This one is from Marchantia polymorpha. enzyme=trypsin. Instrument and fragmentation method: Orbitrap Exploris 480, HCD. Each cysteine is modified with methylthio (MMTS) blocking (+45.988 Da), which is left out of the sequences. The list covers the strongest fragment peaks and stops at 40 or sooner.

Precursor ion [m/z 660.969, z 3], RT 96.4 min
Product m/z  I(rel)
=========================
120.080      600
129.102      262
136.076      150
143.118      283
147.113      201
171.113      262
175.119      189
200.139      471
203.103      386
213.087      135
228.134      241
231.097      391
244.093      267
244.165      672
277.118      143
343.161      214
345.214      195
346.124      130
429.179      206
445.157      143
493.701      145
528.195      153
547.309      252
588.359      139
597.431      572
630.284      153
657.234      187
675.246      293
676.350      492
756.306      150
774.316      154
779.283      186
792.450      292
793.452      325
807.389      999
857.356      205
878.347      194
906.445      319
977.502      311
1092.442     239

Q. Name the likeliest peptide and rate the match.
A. TEDAEEVTEAVMETTTPK (0.99)

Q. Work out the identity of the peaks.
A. 129.10 y(1)-H2O; 143.12 internal AV-CO; 147.11 y(1); 171.11 internal AV; 203.10 a(2); 213.09 b(2)-H2O; 231.10 b(2); 244.17 y(2); 345.21 y(3); 346.12 b(3); 445.16 internal EDAE; 528.20 b(5)-H2O; 547.31 y(5); 657.23 b(6)-H2O; 675.25 b(6); 676.35 y(6); 756.31 b(7)-H2O; 774.32 b(7); 807.39 y(7); 857.36 b(8)-H2O; 977.50 y(9)

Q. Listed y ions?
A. y1, y2, y3, y5, y6, y7 and y9.

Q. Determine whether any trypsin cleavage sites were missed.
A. Missed cleavages: none.

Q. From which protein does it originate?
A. Uncharacterized protein (AXG93_4486s1110, A0A176W938), residues 453 to 470.